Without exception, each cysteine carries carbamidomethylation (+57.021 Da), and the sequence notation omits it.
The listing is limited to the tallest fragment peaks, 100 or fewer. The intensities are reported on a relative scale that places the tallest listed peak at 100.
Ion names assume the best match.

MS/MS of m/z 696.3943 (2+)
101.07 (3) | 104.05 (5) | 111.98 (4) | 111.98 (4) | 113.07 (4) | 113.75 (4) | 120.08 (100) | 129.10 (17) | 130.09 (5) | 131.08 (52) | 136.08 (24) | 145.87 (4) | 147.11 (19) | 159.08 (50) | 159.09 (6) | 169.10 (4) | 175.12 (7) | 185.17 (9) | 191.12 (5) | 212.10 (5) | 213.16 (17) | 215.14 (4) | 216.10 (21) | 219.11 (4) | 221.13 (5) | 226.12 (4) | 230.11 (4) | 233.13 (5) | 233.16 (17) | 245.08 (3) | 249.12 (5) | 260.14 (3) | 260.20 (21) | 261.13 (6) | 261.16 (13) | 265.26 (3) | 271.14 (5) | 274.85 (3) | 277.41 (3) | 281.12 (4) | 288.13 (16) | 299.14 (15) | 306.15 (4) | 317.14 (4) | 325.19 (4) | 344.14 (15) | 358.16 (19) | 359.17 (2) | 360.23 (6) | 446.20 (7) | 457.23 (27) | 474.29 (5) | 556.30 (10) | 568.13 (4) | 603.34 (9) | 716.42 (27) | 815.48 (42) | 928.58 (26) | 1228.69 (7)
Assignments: y1 +K (147.11), y2 +I (260.20), y4 +DV (474.29), y5 +E (603.34), y6 +L (716.42), y7 +V (815.48), y8 +I (928.58), b2 +SA (159.08), b3 +G (216.10), b4 +T (317.14), y1-H2O (129.10), y1-NH3 (130.09), b4-H2O (299.14), b5-H2O (446.20), a2 (131.08), internal IV-CO (185.17), internal AGT-H2O (212.10), internal IV (213.16), internal TF-CO (221.13), internal AGT (230.11), internal FI-CO (233.16), internal ED (245.08), internal TF (249.12), internal FI (261.16), internal GTF-H2O (288.13), internal GTF (306.15), internal EDV (344.14), internal LED (358.16), internal FIV (360.23), internal VLED (457.23), immonium F (120.08)
Best candidate: SAGTFIVLEDVIK - secure
Mods: none
Theoretical neutral mass: 1390.7708 Da
Error: +2.3 ppm
Intensity explained: 80%
Cleavages seen: 10 of 12
Protein match: Cysteine--tRNA ligase (cysS, S5ZYS9)
Residues: 283-295
Neutral mass: 1390.774 Da
Order not shown by the fragments: S1-A2, D10-V11

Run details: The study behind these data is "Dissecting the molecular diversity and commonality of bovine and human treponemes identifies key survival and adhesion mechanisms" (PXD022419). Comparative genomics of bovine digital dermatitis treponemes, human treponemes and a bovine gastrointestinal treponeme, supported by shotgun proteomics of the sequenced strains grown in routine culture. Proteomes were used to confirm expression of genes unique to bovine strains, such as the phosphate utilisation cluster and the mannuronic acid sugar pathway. Sample conditions: organism: Treponema pedis; material: cell pellet. enzyme=trypsin. Acquisition was done on Q Exactive.